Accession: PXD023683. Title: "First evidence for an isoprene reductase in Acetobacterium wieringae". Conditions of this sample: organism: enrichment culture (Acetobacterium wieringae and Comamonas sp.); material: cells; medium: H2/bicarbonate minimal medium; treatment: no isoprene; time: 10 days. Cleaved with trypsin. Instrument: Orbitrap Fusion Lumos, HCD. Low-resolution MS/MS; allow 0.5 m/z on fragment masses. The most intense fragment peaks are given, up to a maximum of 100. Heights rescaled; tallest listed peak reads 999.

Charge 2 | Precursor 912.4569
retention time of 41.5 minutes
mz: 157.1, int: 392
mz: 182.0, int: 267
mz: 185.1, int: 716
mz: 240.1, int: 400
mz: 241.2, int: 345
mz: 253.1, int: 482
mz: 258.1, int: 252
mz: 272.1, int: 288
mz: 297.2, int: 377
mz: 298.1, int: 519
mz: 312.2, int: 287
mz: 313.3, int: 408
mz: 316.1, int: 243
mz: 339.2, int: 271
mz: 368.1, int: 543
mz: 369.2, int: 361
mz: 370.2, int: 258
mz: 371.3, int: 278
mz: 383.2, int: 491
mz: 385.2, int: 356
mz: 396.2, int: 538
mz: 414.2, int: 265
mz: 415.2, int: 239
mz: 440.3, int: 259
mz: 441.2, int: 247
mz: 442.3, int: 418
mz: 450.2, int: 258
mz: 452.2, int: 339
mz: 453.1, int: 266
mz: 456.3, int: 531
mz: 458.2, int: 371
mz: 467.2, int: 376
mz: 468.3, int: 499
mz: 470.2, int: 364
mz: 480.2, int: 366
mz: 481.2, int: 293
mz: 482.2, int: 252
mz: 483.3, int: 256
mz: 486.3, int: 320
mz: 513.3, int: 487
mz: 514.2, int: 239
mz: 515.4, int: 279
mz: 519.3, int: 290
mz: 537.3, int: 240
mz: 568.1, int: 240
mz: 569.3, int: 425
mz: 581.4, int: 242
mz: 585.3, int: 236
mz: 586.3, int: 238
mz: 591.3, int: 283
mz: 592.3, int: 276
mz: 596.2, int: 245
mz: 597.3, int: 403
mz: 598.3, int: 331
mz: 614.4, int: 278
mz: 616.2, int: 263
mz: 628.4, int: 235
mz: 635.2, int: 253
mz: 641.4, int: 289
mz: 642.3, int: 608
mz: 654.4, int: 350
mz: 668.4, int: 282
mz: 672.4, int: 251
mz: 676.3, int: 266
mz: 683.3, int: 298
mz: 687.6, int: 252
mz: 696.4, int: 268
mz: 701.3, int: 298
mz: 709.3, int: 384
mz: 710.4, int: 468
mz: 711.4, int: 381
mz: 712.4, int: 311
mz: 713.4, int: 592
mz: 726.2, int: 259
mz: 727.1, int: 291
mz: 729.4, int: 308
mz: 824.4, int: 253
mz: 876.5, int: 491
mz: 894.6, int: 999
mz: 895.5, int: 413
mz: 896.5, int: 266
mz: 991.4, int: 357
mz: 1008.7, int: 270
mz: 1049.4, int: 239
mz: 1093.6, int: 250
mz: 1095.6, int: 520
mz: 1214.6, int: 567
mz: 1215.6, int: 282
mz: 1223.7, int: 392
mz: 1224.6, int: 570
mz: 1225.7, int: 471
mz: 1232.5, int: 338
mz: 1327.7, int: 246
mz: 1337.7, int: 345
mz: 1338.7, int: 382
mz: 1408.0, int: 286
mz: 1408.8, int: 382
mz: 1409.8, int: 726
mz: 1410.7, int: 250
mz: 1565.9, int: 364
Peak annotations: 182.0 is y1 +Y, 253.1 is y2 +A, 185.1 is b2 +AL, 313.3 is b3 +Q, 442.3 is b4 +E, 513.3 is b5 +A, 642.3 is b6 +E, 713.4 is b7 +A, 876.5 is b8 +Y, 991.4 is b9 +D, 1232.5 is b12 +GPS, 1093.6 is y10-H2O, 696.4 is b7-NH3, 1214.6 is b12-H2O, 1327.7 is b13-H2O, 157.1 is a2, 414.2 is a4, 614.4 is a6, 1215.6 is b12-H2O M+1
Interpretation: ALQEAEAYDGPSLIIAY 99%
Modifications: none; Formula: C83H126N18O28; Theoretical neutral mass: 1822.8989 Da; Matched intensity: 22%; Cleavages seen: 11 of 16; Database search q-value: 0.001; Measured neutral mass: 1822.899 Da; Cleavage: one end was not made by the enzyme